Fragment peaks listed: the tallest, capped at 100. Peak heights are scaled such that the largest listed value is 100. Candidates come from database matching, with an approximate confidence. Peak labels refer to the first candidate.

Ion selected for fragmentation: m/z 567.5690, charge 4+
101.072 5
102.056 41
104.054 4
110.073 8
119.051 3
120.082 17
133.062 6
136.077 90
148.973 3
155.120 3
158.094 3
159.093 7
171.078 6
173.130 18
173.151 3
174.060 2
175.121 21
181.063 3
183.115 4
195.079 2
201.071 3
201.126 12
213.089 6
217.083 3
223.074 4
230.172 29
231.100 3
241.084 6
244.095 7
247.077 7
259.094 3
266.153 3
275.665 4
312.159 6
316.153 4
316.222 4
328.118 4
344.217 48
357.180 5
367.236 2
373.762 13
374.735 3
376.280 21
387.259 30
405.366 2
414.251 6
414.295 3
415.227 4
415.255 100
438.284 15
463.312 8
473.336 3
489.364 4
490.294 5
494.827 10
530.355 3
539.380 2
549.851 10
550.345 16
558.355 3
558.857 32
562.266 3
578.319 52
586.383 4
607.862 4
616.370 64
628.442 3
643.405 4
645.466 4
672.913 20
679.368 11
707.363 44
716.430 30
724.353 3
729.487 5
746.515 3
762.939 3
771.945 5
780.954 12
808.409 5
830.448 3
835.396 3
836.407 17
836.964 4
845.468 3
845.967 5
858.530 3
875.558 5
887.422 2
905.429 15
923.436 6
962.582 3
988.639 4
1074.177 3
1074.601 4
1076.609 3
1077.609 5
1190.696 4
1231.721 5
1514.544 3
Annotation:
ion	m/z
b2	415.255
imm Y	136.077
y8^2	616.370
b3	578.319
b1	344.217
b4	707.363
imm E	102.056
y7^2	558.857
y10^2	716.430
a2	387.259
whole tag	230.172
y1	175.121
y9^2	672.913
int. SL-28	173.130
b5	836.407
y7-17^2	550.345
y5^2	438.284
b6-18	905.429
y4^2	373.762
int. SL	201.126
y11^2	780.954
a4	679.368
y7-18^2	549.851
y6^2	494.827
int. DQ	244.095
int. EE-18	241.084
int. ET-18	213.089
b6	923.436
y4-17	729.487
int. LDQ	357.180
a5	808.409
y11-18^2	771.945
y5	875.558
imm Q	101.072
y12^2+i	845.967
a1	316.222
y8-17^2	607.862
int. SL-18	183.115
y3	645.466
y6	988.639
y12-17^2	836.964
int. SLD	316.153
y5-17	858.530
int. EE	259.094
y1-17	158.094
y4	746.515
int. ES	217.083
int. ET	231.100
y3-17	628.442
y12^2	845.468
Best candidate: [TMT6plex]-NAYEESLDQLETLK[TMT6plex]R (confidence 0.99)
Modified residues: a TMT 6/10/11-plex tag on the N-terminus and a TMT 6/10/11-plex tag on K14 | Elemental formula: C93[13C]8H165N23[15N]2O33 | Theoretical neutral mass: 2266.2211 Da | Explained intensity: 79% | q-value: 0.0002 | Order not shown by the fragments: L13-K14

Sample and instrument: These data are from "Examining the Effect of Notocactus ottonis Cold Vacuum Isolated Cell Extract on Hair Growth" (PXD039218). Sample conditions: organism: Mus musculus; material: skin; treatment: vehicle (propylene glycol, ethanol, water); time: 1 week; fraction: 4. The digestion used trypsin. Run on Q Exactive, fragmented with HCD.